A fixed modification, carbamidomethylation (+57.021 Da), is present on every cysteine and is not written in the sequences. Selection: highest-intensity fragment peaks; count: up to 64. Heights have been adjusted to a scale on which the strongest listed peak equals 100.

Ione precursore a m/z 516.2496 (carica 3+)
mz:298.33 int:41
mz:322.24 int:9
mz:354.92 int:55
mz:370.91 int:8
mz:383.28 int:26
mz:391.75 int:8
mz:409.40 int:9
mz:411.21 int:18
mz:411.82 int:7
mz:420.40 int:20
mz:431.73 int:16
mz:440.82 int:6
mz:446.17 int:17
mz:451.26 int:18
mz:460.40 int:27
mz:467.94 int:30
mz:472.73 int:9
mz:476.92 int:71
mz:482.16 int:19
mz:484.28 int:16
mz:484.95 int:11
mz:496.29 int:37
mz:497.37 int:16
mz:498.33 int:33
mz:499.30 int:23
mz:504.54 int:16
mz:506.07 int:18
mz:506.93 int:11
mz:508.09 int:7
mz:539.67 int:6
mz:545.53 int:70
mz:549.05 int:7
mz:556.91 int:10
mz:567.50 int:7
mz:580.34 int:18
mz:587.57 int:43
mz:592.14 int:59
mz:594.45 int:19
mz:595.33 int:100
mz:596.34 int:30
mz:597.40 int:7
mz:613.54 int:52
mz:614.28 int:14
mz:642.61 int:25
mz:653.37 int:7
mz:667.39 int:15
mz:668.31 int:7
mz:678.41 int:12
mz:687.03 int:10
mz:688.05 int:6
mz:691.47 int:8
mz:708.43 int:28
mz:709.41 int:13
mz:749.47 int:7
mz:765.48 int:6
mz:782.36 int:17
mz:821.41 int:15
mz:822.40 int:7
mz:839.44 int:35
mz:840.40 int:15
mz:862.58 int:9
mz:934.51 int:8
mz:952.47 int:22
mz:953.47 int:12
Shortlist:
#1 HMNLVLGDSEEFR (confident, 99%)
Theoretical neutral mass: 1545.7246 Da
Error: +1.5 ppm
Share of listed intensity explained: 55%
Cleavages seen: 9 of 12
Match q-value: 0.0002
Residues whose order the peaks leave open: H1-L4
Peak annotations: 322.24 y2 | 451.26 y3 | 580.34 y4 | 667.39 y5 | 782.36 y6 | 391.75 y6(2+) | 839.44 y7 | 420.40 y7(2+) | 952.47 y8 | 476.92 y8(2+) | 496.29 b4 | 595.33 b5 | 298.33 b5(2+) | 708.43 b6 | 354.92 b6(2+) | 765.48 b7 | 440.82 b8(2+) | 484.28 b9(2+) | 549.05 b10(2+) | 613.54 b11(2+) | 687.03 b12(2+) | 431.73 b8-H2O(2+) | 383.28 b3 or b7(2+) | 497.37 b4 13C | 596.34 b5 13C | 668.31 y5 13C | 709.41 b6 13C | 840.40 y7 13C | 953.47 y8 13C

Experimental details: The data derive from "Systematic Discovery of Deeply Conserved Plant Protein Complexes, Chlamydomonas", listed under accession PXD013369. Organism: Chlamydomonas reinhardtii. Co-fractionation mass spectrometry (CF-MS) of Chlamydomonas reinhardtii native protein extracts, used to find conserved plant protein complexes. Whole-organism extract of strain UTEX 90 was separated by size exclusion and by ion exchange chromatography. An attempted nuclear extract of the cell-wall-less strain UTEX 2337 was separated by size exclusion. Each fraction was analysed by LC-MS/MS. Sample details: run type: fraction series; strain: UTEX 2337 (cell wall-less); material: whole cells; extract: nuclear extract (CelLytic PN kit); method: size exclusion fractionation (BioSep-SEC-s4000), Orbitrap Fusion; fraction: 27. Digestion enzyme: trypsin. Expect fragment mass errors of up to 0.5 m/z.